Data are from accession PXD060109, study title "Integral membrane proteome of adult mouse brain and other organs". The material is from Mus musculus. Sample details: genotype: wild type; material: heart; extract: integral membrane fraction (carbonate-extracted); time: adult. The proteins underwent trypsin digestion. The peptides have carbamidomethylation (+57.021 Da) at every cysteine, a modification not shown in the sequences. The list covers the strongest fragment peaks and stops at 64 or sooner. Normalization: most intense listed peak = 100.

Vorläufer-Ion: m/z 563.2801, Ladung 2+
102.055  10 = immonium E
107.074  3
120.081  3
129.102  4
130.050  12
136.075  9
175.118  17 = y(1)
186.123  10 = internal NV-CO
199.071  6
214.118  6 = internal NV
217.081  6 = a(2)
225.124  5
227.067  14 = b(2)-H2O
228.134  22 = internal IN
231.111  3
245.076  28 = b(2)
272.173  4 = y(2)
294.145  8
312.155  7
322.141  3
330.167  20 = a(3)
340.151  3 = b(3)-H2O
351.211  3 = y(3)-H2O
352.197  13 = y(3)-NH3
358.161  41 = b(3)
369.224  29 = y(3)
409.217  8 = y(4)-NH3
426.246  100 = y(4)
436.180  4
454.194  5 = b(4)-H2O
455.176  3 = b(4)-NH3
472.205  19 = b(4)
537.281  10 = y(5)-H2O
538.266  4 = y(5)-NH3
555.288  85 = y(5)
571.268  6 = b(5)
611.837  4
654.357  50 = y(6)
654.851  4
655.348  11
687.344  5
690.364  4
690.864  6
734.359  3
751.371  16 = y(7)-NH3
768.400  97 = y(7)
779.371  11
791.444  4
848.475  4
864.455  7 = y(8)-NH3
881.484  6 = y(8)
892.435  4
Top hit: [Formyl]-SEINVEGPPR
Conf.: 0.80
Could also be: S[Formyl]EINVEGPPR (0.05)
These differ only in where the modification sits.
From protein: Basigin (Bsg, P18572); Protein's organism: Mus musculus; Observed mass: 1124.546 Da